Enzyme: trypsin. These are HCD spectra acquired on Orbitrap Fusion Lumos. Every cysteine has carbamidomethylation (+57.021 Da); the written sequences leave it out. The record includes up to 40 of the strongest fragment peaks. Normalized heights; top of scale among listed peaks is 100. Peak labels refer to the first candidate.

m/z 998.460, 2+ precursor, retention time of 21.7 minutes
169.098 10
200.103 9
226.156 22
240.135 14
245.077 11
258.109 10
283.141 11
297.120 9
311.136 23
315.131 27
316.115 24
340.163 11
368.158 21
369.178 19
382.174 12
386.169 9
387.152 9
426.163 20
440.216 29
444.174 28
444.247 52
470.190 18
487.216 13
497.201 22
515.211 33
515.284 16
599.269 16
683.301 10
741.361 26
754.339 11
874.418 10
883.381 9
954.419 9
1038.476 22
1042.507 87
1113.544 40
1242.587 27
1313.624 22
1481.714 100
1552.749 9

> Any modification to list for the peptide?
None.

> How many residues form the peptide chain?
It has 21 residues.

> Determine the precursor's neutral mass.
Multiplying (m/z − 1.00728) by 2 gives a neutral mass of 1994.905 Da.

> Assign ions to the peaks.
y4 (444.25), y5 +A (515.28), y8 +TEE (874.42), y10 +PA (1042.51), y11 +A (1113.54), y12 +E (1242.59), y13 +A (1313.62), y15 +PA (1481.71), y15 2+ (741.36), y16 +A (1552.75), b3 +GAA (200.10), b4 +D (315.13), b5 +E (444.17), b6 +A (515.21), b8 +PA (683.30), b9 +A (754.34), b10 +E (883.38), b11 +A (954.42), b4-H2O (297.12), b5-H2O (426.16), b6-H2O (497.20), a6 (487.22), internal-AP (169.10), internal-PK (226.16), internal-APA (240.14), internal-DE (245.08), internal-AAD (258.11), internal-ADE (316.12), internal-EAPA (369.18), internal-AADE (387.15), internal-PAAEA (440.22), internal-PATEEA (599.27)

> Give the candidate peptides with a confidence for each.
GAADEAPAAEAPATEEAPKAE (99%)

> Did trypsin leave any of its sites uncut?
Missed cleavage count: 1; located after K19.